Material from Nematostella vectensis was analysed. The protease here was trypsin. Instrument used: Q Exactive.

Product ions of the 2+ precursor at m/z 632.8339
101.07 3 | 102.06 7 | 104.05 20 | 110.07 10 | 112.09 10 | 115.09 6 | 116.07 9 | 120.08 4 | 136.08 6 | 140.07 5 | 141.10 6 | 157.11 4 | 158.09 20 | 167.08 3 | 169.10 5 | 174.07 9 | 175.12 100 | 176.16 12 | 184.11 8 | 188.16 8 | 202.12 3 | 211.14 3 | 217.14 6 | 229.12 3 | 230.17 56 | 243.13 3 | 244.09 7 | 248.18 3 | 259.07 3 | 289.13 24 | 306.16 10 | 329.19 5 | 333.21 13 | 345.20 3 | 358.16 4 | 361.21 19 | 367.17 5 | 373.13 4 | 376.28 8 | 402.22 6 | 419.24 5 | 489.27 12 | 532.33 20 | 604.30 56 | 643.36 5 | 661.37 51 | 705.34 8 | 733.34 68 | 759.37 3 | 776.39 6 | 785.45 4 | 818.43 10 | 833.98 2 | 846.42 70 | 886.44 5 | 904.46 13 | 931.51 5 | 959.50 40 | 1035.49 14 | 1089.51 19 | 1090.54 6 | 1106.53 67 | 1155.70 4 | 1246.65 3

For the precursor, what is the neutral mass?
Evaluating 2 × (m/z − 1.00728) gives 1263.653 Da.

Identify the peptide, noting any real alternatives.
[TMT6plex]-MQDELLMR
Confidence: 99%

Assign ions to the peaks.
175.12 y1; 306.16 y2; 419.24 y3; 532.33 y4; 661.37 y5; 776.39 y6; 904.46 y7; 361.21 b1; 489.27 b2; 604.30 b3; 733.34 b4; 846.42 b5; 959.50 b6; 1090.54 b7; 157.11 y1-H2O; 158.09 y1-NH3; 289.13 y2-NH3; 402.22 y3-NH3; 643.36 y5-H2O; 759.37 y6-NH3; 886.44 y7-H2O; 333.21 a1; 705.34 a4; 818.43 a5; 931.51 a6; 243.13 internal EL; 244.09 internal QD; 358.16 internal DEL; 373.13 internal QDE; 101.07 imm Q; 102.06 imm E; 104.05 imm M; 112.09 imm R-NH3; 230.17 tag ion

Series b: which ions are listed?
b1, b2, b3, b4, b5, b6 and b7.

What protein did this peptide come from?
Uncharacterized protein (NEMVEDRAFT_v1g201502, A7RSL5), residues 117 to 124.

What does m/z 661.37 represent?
The peak at m/z 661.37 is y5: the last 5 residues (ELLMR), charge 1+.

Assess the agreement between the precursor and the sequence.
The calculated m/z equals 632.8332; accordingly, the error equals +1.1 ppm.